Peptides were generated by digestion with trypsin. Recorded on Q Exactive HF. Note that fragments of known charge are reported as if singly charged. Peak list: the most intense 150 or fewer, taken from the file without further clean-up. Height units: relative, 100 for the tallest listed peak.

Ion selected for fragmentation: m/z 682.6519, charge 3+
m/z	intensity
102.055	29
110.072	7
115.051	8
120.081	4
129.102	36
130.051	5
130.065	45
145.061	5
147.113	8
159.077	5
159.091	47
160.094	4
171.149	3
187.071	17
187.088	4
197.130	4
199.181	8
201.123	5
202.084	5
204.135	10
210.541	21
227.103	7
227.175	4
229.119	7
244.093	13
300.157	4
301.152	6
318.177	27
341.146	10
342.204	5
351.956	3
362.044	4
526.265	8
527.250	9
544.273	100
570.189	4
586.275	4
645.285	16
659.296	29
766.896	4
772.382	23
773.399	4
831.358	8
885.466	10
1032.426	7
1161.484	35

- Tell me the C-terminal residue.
  K = lysine.

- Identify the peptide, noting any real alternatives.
  * KTGDNEWSGGEILDPENGK [0.99]

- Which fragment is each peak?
  147.113 [y1], 204.135 [y2], 318.177 [y3], 544.273 [y5], 659.296 [y6], 772.382 [y7], 885.466 [y8], 645.285 [b6], 831.358 [b7], 1032.426 [b10], 1161.484 [b11], 129.102 [y1-18], 301.152 [y3-17], 526.265 [y5-18], 527.250 [y5-17], 115.051 [internal GG], 145.061 [internal SG], 159.077 [internal TG], 187.071 [internal GE], 199.181 [internal IL-28], 201.123 [internal LD-28], 202.084 [internal SGG], 227.103 [internal PE], 227.175 [internal IL], 229.119 [internal LD], 244.093 [internal NE], 300.157 [internal GEI], 341.146 [internal PEN], 342.204 [internal ILD], 102.055 [imm. E], 159.091 [imm. W], 160.094 [imm. W isotope]

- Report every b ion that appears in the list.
  b6, b7, b10 and b11.